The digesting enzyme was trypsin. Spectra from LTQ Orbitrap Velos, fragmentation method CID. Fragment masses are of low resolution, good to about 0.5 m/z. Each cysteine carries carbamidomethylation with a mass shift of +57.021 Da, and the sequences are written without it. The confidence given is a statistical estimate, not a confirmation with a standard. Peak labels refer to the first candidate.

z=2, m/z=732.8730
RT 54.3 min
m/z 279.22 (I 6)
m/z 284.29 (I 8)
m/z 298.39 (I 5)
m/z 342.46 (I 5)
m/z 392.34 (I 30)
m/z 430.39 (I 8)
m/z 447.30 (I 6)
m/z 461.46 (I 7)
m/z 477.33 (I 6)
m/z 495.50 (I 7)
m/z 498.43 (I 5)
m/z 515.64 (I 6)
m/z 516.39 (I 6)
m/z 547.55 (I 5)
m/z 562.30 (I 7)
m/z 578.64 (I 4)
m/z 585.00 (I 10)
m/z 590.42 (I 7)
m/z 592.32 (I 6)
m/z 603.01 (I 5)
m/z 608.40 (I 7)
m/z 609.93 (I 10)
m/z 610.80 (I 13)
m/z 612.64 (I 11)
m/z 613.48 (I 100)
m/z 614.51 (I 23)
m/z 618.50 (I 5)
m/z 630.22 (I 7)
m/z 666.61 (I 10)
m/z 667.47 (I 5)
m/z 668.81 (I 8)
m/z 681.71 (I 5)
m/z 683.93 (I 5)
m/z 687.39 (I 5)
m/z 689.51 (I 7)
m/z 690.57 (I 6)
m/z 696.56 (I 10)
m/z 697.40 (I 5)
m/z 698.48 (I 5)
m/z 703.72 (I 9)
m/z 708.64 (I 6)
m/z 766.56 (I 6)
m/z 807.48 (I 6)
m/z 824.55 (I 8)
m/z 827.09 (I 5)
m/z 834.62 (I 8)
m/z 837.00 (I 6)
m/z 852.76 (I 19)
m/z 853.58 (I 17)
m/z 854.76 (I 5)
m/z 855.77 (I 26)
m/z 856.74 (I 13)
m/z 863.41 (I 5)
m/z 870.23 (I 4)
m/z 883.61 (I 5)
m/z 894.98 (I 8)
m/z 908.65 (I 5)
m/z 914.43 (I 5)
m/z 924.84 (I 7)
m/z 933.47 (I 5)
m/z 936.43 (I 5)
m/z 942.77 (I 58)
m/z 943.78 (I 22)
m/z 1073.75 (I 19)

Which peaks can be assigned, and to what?
y5	613.48
y8	942.77
b3	392.34
y7	855.77
y5 M+1	614.51
y8 M+1	943.78
b7	852.76
y9	1073.75
y7 M+1	856.74
y10-H2O++	585.00
b7-H2O	834.62
a4	495.50
y4	516.39
b2	279.22
b5-H2O	592.32
y2	298.39
y4-H2O	498.43

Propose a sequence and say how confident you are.
YDIMSELPAFIR[Label:13C(6)15N(4)]
Certainty: 99%